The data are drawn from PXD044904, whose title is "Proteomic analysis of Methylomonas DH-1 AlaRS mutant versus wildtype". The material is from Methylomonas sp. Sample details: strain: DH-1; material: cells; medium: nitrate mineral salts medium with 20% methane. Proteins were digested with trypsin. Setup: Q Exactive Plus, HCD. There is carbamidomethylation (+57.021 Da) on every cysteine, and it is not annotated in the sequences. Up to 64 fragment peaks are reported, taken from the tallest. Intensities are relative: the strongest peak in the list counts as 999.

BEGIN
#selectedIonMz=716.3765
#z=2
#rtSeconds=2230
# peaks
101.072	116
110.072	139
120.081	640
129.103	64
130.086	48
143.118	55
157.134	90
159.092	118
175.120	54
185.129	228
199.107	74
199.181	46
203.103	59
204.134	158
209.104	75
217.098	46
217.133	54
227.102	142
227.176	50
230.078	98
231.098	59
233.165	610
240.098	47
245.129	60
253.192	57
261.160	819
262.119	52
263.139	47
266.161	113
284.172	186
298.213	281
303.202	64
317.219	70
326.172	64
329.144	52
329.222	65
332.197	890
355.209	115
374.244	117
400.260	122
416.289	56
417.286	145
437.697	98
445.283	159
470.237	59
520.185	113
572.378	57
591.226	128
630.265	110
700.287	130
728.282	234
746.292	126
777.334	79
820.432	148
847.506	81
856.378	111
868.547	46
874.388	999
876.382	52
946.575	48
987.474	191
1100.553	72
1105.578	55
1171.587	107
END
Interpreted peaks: [(284.172, "y2"), (355.209, "y3"), (470.237, "y4"), (630.265, "y5"), (777.334, "y6"), (874.388, "y7"), (437.697, "y7++"), (987.474, "y8"), (1100.553, "y9"), (1171.587, "y10"), (261.160, "b2"), (332.197, "b3"), (445.283, "b4"), (129.103, "y1-H2O"), (130.086, "y1-NH3"), (266.161, "y2-H2O"), (856.378, "y7-H2O"), (233.165, "a2"), (417.286, "a4"), (157.134, "internal LA-CO"), (185.129, "internal LA"), (199.181, "internal LL-CO"), (209.104, "internal AH"), (217.133, "internal PF-CO"), (227.176, "internal LL"), (245.129, "internal PF"), (298.213, "internal LAL"), (520.185, "internal PFCD"), (591.226, "internal PFCDA"), (728.282, "internal PFCDAH"), (110.072, "H immonium"), (120.081, "F immonium")]
ID: FLALLPFCDAHK - 99%
Elemental formula: C68H102N16O16S | Calculated mass: 1430.7380 Da | Precursor error: +0.3 ppm | Intensity explained: 74% | Bonds covered: 9 of 11 | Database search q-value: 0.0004 | Order not fixed by the main ion series: F1-L2, H11-K12